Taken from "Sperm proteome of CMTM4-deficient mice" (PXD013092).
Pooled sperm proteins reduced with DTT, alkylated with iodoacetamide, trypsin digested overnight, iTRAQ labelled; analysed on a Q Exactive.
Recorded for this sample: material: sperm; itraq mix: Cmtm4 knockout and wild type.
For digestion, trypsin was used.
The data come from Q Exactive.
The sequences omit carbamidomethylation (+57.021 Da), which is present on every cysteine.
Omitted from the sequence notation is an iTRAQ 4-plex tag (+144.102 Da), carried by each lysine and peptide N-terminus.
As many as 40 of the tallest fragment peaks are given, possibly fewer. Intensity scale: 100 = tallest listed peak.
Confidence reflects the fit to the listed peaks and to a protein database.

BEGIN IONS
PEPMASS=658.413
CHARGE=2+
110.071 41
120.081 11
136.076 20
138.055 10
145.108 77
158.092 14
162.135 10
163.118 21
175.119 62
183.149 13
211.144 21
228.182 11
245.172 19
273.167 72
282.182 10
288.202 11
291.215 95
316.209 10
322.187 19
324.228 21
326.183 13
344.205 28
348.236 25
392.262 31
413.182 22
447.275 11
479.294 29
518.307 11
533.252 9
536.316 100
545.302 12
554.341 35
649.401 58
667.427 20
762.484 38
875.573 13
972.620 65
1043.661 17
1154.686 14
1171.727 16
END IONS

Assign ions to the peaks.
{"y1 +K": 291.215, "y2 +T": 392.262, "y3 +S": 479.294, "y4 +G": 536.316, "y5 +I": 649.401, "y6 +L": 762.484, "y7 +L": 875.573, "y8 +P": 972.620, "y9 +A": 1043.661, "b1 +Q": 273.167, "b2 +A": 344.205, "b4 +PL": 554.341, "b5 +L": 667.427, "y4-H2O": 518.307, "a1": 245.172, "a2": 316.209, "int. PL-CO": 183.149, "int. PL": 211.144, "int. APL": 282.182, "int. PLL": 324.228, "intact tag": 145.108}

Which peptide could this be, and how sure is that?
* QAPLLIGSTK - 99%

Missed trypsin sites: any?
No site was missed.